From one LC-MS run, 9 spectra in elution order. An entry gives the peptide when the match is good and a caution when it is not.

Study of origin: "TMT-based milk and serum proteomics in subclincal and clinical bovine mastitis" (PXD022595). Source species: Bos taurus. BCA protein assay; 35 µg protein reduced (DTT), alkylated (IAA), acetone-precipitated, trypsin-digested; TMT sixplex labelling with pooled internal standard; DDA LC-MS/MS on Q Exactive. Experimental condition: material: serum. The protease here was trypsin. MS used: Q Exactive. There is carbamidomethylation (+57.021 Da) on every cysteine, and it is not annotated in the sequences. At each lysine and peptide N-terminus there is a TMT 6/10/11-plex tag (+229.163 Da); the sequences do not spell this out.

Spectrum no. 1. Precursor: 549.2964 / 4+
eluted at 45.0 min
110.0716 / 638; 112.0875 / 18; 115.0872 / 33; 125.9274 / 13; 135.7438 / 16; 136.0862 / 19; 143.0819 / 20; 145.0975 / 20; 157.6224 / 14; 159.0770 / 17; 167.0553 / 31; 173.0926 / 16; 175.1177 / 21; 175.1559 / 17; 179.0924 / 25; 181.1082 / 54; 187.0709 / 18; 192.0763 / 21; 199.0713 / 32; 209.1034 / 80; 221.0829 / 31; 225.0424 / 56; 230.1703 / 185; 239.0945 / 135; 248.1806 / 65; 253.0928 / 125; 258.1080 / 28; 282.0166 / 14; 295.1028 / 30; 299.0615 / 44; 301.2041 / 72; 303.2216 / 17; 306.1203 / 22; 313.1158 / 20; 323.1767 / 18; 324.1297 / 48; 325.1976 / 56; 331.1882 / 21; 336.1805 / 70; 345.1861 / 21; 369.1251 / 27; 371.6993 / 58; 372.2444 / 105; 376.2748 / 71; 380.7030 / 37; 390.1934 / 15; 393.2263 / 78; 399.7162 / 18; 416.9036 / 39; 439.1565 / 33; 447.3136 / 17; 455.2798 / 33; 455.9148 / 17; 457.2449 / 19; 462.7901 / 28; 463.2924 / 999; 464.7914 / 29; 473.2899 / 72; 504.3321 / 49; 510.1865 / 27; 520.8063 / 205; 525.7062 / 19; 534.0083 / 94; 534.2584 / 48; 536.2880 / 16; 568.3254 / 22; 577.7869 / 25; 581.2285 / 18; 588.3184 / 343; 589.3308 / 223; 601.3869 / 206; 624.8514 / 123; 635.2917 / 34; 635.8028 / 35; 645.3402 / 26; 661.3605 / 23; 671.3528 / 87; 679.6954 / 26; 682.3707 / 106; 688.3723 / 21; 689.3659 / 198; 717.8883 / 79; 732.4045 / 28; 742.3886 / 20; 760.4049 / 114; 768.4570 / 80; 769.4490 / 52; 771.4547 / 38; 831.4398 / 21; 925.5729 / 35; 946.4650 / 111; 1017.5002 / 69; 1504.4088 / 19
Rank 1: AATDTAADAHDPARPGAK (secure)
Error: +1.0 ppm; Cleavages seen: 15 of 17; Protein match: Alpha-2-macroglobulin (A2M, Q7SIH1); Observed mass: 2193.156 Da; Residues the ladder does not order: P12-R14
Fragment matches: y7^2 (463.2924) | immonium H (110.0716) | b4 (588.3184) | y9^2 (589.3308) | y4 (601.3869) | y8^2 (520.8063) | b5 (689.3659) | cleaved tag (230.1703) | int. HD (253.0928) | y10^2 (624.8514) | b6 (760.4049) | b8 (946.4650) | y11^2 (682.3707) | b2 (372.2444) | b5-H2O (671.3528) | int. AH (209.1034) | y12^2 (717.8883) | y9^3 (393.2263) | b1 (301.2041) | b3 (473.2899) | y1 (376.2748) | b9 (1017.5002) | int. PAR (325.1976) | int. AH-CO (181.1082) | y3 (504.3321) | int. DAH (324.1297) | y10^3 (416.9036) | y7 (925.5729) | b11^2 (635.2917) | int. DAHD (439.1565) | b3-H2O (455.2798) | int. AA-CO (115.0872) | a6 (732.4045) | int. AAD (258.1080) | b10^2 (577.7869) | b7 (831.4398) | b6-H2O (742.3886) | int. AT-CO (145.0975) | int. AA (143.0819) | immonium R-NH3 (112.0875) | int. AD (187.0709) | y2 (447.3136) | int. AD-CO (159.0770) | y14^3 (536.2880) | int. AT (173.0926)

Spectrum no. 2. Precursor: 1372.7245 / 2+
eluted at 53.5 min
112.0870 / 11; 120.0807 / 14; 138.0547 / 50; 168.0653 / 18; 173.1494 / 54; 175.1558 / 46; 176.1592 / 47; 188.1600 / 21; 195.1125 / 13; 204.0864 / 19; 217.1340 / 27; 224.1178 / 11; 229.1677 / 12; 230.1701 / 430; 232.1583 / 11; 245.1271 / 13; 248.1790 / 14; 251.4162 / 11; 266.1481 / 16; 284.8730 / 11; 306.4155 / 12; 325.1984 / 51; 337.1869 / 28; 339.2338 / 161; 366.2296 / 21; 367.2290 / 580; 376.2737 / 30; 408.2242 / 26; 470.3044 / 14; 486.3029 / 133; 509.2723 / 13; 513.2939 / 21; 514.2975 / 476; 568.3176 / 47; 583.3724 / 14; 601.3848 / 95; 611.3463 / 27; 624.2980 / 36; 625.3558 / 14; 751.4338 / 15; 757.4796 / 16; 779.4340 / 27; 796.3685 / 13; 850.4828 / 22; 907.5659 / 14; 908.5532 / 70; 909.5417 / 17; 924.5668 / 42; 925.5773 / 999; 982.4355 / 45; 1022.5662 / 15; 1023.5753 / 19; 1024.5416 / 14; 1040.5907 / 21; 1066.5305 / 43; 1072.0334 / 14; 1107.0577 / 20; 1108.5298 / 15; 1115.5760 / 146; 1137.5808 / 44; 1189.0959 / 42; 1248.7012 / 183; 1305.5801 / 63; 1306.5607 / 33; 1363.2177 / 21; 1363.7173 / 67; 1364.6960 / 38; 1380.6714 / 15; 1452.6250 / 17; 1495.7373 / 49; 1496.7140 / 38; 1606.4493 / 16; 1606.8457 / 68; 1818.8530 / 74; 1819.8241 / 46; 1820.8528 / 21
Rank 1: HFPPAAATDTAADAHDPARPGAK with an M+1 precursor (secure)
Cleavages seen: 14 of 22; Protein match: Alpha-2-macroglobulin (A2M, Q7SIH1); Observed mass: 2743.434 Da (M+1 peak); Residues the ladder does not order: P4-A5, A7-T8, T10-A12, A14-H15, P17-A18, P20-A22
Fragment matches: y7 (925.5773) | b1 (367.2290) | b2 (514.2975) | cleaved tag (230.1701) | y10 (1248.7012) | a1 (339.2338) | y21^2 (1115.5760) | a2 (486.3029) | y4 (601.3848) | b16 (1818.8530) | y7-NH3 (908.5532) | y14 (1606.8457) | y11 (1363.7173) | int. PAR (325.1984) | b13 (1495.7373) | b9 (1137.5808) | y22^2 (1189.0959) | y1 (376.2737) | int. PPAA (337.1869) | b3 (611.3463) | b5 (779.4340) | int. FP-CO (217.1340) | int. PPAAA (408.2242) | b6 (850.4828) | parent-H2O^2 (1363.2177) | y8 (1040.5907) | y21-NH3^2 (1107.0577) | y8-NH3 (1023.5753) | int. PPA (266.1481) | y5 (757.4796) | b8 (1022.5662) | b19^2 (1072.0334) | y4-H2O (583.3724) | immonium F (120.0807) | int. FP (245.1271) | int. PP (195.1125) | int. PPAAAT (509.2723) | immonium R-NH3 (112.0870)

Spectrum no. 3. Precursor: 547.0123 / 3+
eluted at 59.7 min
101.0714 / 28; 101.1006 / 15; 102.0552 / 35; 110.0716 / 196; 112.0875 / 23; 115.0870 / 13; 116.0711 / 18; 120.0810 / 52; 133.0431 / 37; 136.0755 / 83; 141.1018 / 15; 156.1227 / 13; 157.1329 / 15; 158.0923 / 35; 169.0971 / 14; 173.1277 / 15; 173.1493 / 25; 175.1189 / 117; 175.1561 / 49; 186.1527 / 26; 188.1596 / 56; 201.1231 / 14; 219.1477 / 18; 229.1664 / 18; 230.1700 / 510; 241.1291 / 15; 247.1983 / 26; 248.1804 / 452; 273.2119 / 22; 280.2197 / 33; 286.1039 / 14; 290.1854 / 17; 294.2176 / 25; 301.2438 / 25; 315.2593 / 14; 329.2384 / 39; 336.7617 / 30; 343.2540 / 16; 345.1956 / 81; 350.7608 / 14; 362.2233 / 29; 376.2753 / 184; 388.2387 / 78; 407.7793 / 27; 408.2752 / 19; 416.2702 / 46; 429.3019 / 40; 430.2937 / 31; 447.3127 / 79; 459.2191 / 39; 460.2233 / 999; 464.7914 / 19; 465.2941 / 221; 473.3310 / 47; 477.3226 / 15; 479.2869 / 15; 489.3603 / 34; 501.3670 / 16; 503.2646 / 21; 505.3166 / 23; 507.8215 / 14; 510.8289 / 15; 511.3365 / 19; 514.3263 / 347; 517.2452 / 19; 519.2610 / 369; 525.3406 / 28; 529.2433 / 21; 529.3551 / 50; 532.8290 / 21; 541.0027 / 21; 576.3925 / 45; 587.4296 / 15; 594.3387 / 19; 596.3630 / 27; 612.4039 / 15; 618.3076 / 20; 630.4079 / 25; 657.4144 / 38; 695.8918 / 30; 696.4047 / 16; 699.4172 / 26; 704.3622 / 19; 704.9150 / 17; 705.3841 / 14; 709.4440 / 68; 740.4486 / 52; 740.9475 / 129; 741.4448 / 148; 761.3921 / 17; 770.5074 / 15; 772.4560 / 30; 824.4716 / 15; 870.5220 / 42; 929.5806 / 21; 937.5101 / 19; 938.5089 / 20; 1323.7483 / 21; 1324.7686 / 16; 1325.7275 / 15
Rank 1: KINDYVAK with an M+1 precursor (favoured)
Observed mass: 1638.015 Da (M+1 peak)
Fragment matches: cleaved tag (230.1700) | b4^2 (465.2941) | y1 (376.2753) | immonium Y (136.0755) | y2 (447.3127) | y4 (709.4440) | y3-NH3 (529.3551) | y2-H2O (429.3019) | b6^2 (596.3630) | b3^2 (407.7793) | b1^2 (294.2176) | parent-NH3^3 (541.0027) | b4 (929.5806) | y6 (938.5089) | b1 (587.4296) | y5 (824.4716) | b2^2 (350.7608)

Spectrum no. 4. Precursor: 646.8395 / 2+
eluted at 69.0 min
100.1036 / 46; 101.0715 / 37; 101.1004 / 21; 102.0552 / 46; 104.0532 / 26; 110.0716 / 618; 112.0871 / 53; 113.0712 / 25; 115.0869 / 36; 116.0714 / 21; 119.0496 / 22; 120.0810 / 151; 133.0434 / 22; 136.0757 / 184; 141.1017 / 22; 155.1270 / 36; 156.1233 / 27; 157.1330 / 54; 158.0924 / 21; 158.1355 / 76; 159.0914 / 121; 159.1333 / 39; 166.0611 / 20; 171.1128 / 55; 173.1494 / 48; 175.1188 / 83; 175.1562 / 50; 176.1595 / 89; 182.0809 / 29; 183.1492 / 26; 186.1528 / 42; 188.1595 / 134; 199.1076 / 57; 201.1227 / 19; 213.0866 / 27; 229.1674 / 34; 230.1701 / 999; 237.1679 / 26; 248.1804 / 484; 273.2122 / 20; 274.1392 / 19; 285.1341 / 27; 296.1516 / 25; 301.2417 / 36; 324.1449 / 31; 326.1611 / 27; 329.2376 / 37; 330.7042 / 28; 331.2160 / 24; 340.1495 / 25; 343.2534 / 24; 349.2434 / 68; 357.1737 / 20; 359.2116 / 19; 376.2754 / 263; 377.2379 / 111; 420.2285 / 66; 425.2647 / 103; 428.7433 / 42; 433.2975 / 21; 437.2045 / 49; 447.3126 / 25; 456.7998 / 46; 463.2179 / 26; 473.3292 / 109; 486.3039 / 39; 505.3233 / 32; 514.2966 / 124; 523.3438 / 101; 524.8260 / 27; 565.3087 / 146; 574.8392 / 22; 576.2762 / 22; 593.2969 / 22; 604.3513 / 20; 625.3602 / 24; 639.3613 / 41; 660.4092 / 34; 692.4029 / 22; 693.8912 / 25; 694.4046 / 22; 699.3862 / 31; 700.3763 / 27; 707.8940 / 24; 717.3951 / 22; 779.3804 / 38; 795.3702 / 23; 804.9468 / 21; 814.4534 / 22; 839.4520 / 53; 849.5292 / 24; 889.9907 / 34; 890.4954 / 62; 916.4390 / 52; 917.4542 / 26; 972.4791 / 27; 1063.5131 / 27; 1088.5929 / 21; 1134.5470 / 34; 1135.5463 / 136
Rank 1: FHWRPTGY (favoured)
Observed mass: 1291.664 Da
Fragment matches: cleaved tag (230.1701) | immonium H (110.0716) | immonium Y (136.0757) | immonium F (120.0810) | b2 (514.2966) | immonium W (159.0914) | b1 (377.2379) | a1 (349.2434) | b4-NH3^2 (420.2285) | b4-NH3 (839.4520) | immonium R-NH3 (112.0871) | y7 (916.4390) | y4 (437.2045) | b4^2 (428.7433) | a2 (486.3039) | y6 (779.3804) | y1 (182.0809) | b3 (700.3763) | y3 (340.1495) | y5 (593.2969) | y5-NH3 (576.2762)

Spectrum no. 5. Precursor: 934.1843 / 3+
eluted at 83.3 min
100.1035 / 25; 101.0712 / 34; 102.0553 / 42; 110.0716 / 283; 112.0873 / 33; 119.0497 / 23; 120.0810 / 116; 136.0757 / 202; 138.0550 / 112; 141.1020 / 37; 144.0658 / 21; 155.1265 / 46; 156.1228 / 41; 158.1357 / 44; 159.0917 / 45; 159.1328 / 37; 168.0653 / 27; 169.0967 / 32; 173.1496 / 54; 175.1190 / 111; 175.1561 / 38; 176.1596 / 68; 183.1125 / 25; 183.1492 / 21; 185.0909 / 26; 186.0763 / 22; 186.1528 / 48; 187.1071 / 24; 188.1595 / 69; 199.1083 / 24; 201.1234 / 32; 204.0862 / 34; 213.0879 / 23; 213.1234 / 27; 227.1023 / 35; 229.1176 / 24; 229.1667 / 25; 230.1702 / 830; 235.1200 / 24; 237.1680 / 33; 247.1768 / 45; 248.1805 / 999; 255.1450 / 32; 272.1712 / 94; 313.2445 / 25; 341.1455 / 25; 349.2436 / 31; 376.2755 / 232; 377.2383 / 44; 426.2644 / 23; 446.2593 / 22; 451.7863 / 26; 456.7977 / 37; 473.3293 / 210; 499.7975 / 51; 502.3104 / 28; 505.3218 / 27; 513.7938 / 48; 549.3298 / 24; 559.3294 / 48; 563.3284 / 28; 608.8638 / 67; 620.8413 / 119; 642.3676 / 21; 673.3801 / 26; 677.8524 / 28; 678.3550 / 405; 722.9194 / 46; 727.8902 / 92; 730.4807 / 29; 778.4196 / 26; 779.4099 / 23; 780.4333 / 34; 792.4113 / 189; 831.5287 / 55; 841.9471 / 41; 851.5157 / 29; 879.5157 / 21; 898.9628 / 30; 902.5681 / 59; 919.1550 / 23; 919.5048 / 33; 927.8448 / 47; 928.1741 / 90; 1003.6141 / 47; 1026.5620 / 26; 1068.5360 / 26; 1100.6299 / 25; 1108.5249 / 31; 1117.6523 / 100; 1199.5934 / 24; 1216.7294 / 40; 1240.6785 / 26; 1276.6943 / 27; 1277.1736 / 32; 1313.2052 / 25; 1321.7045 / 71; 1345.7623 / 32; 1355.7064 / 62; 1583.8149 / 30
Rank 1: none found
Observed mass: 2799.531 Da

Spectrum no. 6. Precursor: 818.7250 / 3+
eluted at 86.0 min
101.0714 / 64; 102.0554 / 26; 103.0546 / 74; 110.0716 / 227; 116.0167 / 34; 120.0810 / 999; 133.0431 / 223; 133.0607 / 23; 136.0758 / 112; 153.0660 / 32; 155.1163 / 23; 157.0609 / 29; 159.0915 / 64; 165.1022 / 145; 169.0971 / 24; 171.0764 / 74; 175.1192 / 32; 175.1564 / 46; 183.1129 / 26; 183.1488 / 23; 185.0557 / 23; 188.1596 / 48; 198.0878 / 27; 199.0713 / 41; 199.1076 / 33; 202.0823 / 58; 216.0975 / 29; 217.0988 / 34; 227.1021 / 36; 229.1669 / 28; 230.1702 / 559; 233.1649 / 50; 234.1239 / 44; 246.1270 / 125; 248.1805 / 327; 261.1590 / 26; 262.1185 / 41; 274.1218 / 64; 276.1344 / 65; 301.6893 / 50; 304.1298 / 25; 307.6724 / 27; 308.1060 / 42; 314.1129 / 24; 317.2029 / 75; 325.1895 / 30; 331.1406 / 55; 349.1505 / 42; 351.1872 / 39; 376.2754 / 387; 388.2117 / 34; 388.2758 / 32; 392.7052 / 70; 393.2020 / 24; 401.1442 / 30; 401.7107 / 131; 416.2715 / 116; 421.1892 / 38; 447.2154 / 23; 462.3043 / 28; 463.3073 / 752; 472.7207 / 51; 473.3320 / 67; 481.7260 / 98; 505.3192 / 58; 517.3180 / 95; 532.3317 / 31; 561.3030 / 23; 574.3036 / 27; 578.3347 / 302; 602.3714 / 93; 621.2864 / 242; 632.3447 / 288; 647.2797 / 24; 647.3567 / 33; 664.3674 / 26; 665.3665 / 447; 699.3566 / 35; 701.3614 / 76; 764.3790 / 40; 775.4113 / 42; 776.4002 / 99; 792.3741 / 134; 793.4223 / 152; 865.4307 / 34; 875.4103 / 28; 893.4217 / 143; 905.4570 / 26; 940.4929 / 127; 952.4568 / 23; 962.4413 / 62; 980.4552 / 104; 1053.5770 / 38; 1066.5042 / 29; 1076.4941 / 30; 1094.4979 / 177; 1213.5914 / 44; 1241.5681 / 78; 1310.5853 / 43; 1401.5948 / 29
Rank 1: SVTDCTSNFCLFQSN(deam)SK (secure)
Error: -3.1 ppm; Cleavages seen: 16 of 16; Protein match: Serotransferrin (TF, Q29443); Observed mass: 2453.153 Da; Residues the ladder does not order: none
Fragment matches: immonium F (120.0810) | y2 (463.3073) | cleaved tag (230.1702) | y4 (665.3665) | y1 (376.2754) | y3 (578.3347) | b4 (632.3447) | immonium C(cam) (133.0431) | b8 (1094.4979) | y5 (793.4223) | b6 (893.4217) | b5 (792.3741) | y6 (940.4929) | int. CL-CO (246.1270) | b2 (416.2715) | b7 (980.4552) | y5-NH3 (776.4002) | b3 (517.3180) | b9 (1241.5681) | b1 (317.2029) | int. FQ (276.1344) | immonium Q (101.0714) | int. CL (274.1218) | b7-H2O (962.4413) | int. SN (202.0823) | int. SNF-H2O (331.1406) | int. LF-CO (233.1649) | int. NF-CO (234.1239) | int. SNF (349.1505) | int. FC (308.1060) | y5-H2O (775.4113) | int. NF (262.1185) | a5 (764.3790) | y7 (1053.5770) | int. FCL (421.1892) | y5-H2O^2 (388.2117) | a6 (865.4307) | y4-H2O (647.3567) | a2 (388.2758) | b8-H2O (1076.4941) | int. QS (216.0975) | a8 (1066.5042) | b10 (1401.5948) | b6-H2O (875.4103) | int. QS-H2O (198.0878) | int. LF (261.1590) | a7 (952.4568) | y3-NH3 (561.3030)

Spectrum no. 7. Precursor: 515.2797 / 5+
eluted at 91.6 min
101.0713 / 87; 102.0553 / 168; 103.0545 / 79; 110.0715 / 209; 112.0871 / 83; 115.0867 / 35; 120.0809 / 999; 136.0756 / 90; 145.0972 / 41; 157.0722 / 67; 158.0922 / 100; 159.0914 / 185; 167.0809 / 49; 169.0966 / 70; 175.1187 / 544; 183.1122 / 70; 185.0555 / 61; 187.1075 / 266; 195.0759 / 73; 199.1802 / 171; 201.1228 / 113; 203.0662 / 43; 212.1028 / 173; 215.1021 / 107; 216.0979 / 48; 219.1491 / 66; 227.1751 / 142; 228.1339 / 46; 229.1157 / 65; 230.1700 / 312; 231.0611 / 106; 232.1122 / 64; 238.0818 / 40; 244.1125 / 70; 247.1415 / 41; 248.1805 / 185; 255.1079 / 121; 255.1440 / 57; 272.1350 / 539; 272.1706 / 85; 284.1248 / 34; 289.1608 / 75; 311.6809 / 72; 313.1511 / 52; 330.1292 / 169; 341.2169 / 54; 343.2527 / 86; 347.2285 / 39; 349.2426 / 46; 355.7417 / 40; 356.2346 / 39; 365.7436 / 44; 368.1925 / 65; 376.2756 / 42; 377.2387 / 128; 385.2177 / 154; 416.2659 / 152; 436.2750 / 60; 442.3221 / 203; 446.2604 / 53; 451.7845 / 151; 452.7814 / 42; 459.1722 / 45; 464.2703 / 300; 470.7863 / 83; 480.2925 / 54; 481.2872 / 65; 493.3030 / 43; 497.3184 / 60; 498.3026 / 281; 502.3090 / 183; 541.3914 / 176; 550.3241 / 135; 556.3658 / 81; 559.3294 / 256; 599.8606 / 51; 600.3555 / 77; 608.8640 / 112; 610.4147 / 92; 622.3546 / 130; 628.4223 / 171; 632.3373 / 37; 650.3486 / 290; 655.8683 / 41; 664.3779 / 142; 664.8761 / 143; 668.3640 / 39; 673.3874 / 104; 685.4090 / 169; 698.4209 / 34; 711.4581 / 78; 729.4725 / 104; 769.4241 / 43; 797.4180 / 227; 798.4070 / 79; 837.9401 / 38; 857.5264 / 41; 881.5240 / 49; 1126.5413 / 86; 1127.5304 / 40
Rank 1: FSWFVDDVEVNTATTKPR with an M+2 precursor (secure)
Cleavages seen: 15 of 17; Protein match: Ig-like domain-containing protein (A0A3Q1M3L6); Observed mass: 2571.362 Da (M+2 peak); Residues the ladder does not order: T15-K16
Fragment matches: immonium F (120.0809) | y1 (175.1187) | cleaved tag (230.1700) | b2 (464.2703) | b3 (650.3486) | int. VD-CO (187.1075) | y8^2 (559.3294) | b4 (797.4180) | immonium W (159.0914) | y7^2 (502.3090) | int. VDD (330.1292) | immonium E (102.0553) | y5^2 (416.2659) | y6^2 (451.7845) | y10-NH3^2 (664.8761) | y10-H2O^2 (664.3779) | y8-H2O^2 (550.3241) | a3 (622.3546) | b1 (377.2387) | y9^2 (608.8640) | int. VD (215.1021) | int. DD (231.0611) | y10^2 (673.3874) | y1-NH3 (158.0922) | b7 (1126.5413) | y2 (272.1706) | immonium R-NH3 (112.0871) | int. TKP (556.3658) | y9-NH3^2 (600.3555) | int. FV-CO (219.1491) | a2 (436.2750) | y2-NH3 (255.1440) | b2-H2O (446.2604) | y9-H2O^2 (599.8606) | int. NT (216.0979) | a1 (349.2426) | int. DDVE (459.1722) | y4^2 (365.7436) | a4 (769.4241) | int. DD-CO (203.0662) | y7-H2O^2 (493.3030) | int. FV (247.1415) | y13^2 (837.9401) | b3-H2O (632.3373)

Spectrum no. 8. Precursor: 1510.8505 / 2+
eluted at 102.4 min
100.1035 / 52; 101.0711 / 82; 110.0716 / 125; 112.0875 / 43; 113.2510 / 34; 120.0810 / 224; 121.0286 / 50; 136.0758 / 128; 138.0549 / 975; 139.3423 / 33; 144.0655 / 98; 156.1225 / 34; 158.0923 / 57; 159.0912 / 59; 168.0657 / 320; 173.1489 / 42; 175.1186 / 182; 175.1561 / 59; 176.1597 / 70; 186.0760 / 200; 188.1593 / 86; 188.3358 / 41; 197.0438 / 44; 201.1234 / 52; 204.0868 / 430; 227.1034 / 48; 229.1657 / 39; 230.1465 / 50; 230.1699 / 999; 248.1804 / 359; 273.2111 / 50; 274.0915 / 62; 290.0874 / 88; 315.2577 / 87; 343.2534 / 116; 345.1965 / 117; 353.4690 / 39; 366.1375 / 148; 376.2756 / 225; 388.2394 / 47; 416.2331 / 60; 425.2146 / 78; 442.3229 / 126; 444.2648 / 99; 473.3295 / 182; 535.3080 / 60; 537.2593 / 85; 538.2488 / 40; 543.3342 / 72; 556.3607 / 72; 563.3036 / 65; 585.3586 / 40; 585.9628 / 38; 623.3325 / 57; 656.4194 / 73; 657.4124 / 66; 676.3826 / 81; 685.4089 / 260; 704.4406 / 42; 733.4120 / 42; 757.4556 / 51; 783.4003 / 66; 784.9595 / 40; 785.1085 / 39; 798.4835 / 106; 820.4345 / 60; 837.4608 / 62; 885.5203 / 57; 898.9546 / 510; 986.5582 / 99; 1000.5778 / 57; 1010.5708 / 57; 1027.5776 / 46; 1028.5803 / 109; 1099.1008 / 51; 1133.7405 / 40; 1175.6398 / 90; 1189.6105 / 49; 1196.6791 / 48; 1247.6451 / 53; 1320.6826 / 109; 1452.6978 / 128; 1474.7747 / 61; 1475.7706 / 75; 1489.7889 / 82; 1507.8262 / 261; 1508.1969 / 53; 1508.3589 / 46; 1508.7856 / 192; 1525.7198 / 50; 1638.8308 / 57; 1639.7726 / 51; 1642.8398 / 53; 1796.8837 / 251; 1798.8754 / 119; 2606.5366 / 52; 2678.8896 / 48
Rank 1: DVVLTQTPLSLSIIPGEMASISCK with an M+3 precursor (outside chance)
Observed mass: 3019.686 Da (M+3 peak)
Fragment matches: cleaved tag (230.1699) | y1 (376.2756) | b1 (345.1965) | b2 (444.2648) | b7 (986.5582) | immonium Q (101.0711) | b4 (656.4194) | b3 (543.3342) | y3 (623.3325) | b6 (885.5203) | b5 (757.4556)

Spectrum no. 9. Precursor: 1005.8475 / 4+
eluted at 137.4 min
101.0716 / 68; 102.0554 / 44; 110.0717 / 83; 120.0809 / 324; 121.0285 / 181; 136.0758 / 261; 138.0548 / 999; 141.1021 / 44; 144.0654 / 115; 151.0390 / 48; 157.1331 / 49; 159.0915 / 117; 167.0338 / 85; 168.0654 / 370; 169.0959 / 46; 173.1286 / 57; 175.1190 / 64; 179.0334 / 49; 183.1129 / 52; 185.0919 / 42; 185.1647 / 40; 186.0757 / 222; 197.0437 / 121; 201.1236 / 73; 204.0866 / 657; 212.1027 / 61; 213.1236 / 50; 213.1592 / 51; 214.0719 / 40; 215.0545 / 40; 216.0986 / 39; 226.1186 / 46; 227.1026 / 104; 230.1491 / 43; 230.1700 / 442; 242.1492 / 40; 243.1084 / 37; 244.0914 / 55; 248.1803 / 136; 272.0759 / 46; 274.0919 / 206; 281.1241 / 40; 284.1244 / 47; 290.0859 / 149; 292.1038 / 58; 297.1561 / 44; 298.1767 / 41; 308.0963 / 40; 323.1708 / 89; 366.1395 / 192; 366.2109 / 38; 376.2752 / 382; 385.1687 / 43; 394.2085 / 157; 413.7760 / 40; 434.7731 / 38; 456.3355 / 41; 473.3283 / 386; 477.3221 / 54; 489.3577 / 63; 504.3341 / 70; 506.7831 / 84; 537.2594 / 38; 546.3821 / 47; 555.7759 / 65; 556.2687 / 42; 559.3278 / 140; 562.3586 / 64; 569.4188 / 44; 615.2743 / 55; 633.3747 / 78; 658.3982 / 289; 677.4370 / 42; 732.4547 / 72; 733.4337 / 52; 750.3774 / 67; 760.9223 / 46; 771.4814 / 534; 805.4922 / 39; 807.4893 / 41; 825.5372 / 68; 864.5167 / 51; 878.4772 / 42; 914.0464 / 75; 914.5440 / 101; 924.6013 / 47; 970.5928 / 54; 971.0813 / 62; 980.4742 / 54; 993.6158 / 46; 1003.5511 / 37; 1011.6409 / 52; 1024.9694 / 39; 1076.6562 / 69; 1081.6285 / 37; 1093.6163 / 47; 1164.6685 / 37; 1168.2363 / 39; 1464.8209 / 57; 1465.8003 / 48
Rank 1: ITDVIPPQAINEFTVLVLVNTIYFKGLWK with an M+1 precursor (probable)
Cleavages seen: 12 of 28; Protein match: Antithrombin-III (SERPINC1, P41361); Observed mass: 4019.361 Da (M+1 peak); Residues the ladder does not order: I1-D3, P6-A9, I10-V15, L16-V17, T21-K25, G26-L27
Fragment matches: b5 (771.4814) | cleaved tag (230.1700) | y1 (376.2752) | immonium F (120.0809) | b4 (658.3982) | immonium Y (136.0758) | int. PPQA (394.2085) | b3 (559.3278) | immonium W (159.0915) | y11^2+i (914.5440) | int. PPQ (323.1708) | y11^2 (914.0464) | y4 (732.4547) | y14^2 (1076.6562) | immonium Q (101.0716) | y2 (562.3586) | y12^2 (970.5928) | y10^2 (864.5167) | immonium E (102.0554) | int. PQA (297.1561) | y9^2 (807.4893) | b9 (1164.6685)